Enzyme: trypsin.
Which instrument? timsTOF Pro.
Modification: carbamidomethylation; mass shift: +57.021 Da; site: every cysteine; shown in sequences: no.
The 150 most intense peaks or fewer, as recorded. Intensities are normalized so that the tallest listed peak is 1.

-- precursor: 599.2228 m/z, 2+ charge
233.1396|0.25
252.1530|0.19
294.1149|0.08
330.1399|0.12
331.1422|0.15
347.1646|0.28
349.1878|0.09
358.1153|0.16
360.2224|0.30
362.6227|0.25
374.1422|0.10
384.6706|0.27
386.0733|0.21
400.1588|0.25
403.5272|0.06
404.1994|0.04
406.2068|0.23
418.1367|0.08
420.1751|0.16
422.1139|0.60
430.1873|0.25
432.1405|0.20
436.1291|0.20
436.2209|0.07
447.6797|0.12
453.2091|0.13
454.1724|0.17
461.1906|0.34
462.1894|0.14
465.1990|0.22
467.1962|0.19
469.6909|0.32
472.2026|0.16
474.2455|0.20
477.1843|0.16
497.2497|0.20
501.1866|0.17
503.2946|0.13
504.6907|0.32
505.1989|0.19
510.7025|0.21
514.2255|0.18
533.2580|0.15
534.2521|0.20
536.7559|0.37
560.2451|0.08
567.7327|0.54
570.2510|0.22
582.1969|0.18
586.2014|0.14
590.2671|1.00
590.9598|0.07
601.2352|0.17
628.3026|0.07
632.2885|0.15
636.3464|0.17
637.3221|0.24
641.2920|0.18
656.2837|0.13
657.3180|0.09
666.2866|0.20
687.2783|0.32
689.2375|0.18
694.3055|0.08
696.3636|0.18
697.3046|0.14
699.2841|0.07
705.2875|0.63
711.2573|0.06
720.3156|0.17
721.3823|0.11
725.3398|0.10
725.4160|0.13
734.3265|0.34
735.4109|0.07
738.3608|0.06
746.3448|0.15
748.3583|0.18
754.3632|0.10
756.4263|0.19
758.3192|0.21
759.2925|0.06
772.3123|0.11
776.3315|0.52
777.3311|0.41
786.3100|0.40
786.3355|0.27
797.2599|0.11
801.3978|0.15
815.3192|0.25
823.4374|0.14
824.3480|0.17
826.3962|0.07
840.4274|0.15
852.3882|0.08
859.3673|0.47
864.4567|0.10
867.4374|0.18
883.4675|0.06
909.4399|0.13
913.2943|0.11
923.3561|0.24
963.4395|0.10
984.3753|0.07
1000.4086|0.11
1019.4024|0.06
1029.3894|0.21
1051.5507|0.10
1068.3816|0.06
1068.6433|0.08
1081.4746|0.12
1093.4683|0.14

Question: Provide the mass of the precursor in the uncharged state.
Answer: With 1.00728 as the proton mass, (m/z − 1.00728) × 2 = 1196.431 Da.

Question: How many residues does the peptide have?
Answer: It contains 10 residues.

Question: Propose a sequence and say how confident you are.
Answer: NCM(+15.99)ADGWDGR
Confidence: 99%
Other possibilities: none close

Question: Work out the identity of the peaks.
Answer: 330.1399 y3-NH3, 347.1646 y3, 358.1153 b3-CH4SO, 422.1139 b3, 590.2671 y5, 687.2783 y6-H2O, 705.2875 y6, 758.3192 y7-H2O, 759.2925 y7-NH3, 776.3315 y7, 777.3311 y7 M+1, 859.3673 y8-CH4SO, 923.3561 y8

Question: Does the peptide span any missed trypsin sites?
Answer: Zero missed sites.

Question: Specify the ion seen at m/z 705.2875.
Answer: The peak at m/z 705.2875 is y6: the last 6 residues (DGWDGR), charge 1+.

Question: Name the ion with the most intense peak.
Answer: mz=590.2671; ion=y5; description=the last 5 residues (GWDGR), charge 1+

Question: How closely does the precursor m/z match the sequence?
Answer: m/z (calc) = 599.2242; error = -2.4 ppm.